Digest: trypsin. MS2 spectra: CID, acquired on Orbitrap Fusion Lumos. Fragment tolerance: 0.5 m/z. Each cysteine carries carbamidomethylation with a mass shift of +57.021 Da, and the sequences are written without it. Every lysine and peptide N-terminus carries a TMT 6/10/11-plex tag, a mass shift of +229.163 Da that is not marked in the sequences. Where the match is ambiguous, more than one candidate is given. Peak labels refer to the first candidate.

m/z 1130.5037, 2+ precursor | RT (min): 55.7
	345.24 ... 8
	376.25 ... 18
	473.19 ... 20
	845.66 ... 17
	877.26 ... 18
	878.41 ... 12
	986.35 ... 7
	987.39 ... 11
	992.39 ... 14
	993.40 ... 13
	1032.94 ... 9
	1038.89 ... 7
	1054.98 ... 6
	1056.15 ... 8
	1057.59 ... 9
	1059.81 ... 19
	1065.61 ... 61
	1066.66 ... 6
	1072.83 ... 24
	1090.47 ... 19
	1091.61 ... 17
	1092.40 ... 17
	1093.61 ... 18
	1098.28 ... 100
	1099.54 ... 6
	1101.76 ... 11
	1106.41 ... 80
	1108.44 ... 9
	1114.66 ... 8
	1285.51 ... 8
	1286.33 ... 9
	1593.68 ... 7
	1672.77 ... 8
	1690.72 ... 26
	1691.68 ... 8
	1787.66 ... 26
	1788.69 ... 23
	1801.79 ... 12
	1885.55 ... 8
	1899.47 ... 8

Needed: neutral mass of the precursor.
The value is 2258.993 Da, the product of (m/z − 1.00728) and 2.

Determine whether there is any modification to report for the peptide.
Yes, list phosphorylation on S8.

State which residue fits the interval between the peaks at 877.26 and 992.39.
The spacing of 115.13 matches aspartate (D), whose residue mass is 115.03.

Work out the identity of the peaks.
ion	m/z
y13	1690.72
y14	1787.66
y14 iso1	1788.69
b2	473.19
y8-NH3	1090.47
y6	877.26
y1	376.25
y13++ or y14-H3PO4++	845.66
y7	992.39
y6 iso1	878.41
b10-H3PO4 iso1	1286.33
y13 iso1	1691.68
b10-H3PO4	1285.51
b1	345.24
b7	986.35
y12	1593.68

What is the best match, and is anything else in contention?
DQPPFGDS[+79.9663]DDSVEADK
Reliability: 0.98

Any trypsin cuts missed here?
The peptide contains none.